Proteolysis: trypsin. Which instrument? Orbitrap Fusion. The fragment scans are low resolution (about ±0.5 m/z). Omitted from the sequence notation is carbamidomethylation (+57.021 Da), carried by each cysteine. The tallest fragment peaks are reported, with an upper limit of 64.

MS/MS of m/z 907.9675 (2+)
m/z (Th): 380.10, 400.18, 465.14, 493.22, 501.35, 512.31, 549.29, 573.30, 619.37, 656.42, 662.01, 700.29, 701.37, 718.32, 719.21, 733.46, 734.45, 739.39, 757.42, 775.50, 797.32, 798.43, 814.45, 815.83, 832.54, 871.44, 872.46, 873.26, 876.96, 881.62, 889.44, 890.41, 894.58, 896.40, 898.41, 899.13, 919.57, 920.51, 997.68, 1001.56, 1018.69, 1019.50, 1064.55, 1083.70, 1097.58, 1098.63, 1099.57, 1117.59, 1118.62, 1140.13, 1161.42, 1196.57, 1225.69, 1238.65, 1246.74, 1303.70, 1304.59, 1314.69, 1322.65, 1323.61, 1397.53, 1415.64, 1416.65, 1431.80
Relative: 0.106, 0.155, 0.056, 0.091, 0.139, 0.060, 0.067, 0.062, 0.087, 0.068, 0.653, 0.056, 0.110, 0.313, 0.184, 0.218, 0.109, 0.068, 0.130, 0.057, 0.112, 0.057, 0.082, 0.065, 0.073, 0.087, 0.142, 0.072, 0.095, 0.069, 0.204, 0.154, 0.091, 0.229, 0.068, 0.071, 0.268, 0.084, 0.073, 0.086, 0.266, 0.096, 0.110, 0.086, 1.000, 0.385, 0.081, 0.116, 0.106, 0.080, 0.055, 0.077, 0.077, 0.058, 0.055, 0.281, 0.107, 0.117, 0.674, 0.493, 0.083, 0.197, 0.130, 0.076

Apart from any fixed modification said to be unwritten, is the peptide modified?
No modification to report.

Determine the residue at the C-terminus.
Arginine (R)

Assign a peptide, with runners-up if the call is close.
YTDLPQPGELSLTPGAR
Match confidence: 99%
Other contenders: none

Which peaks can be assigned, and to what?
400.18  y4
501.35  y5
701.37  y7
814.45  y8
1097.58  y11
549.29  y11^2+
1225.69  y12
1322.65  y13
662.01  y13^2+
380.10  b3
493.22  b4
718.32  b6
872.46  b8
1001.56  b9
1314.69  b12
1415.64  b13
700.29  b6-H2O
797.32  b7-H2O
465.14  a4
899.13  precursor-H2O^2+
719.21  b6 isotope
873.26  b8 isotope
1098.63  y11 isotope
1323.61  y13 isotope
1416.65  b13 isotope

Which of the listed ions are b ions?
b3, b4, b6, b8, b9, b12 and b13.

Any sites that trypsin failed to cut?
The peptide contains none.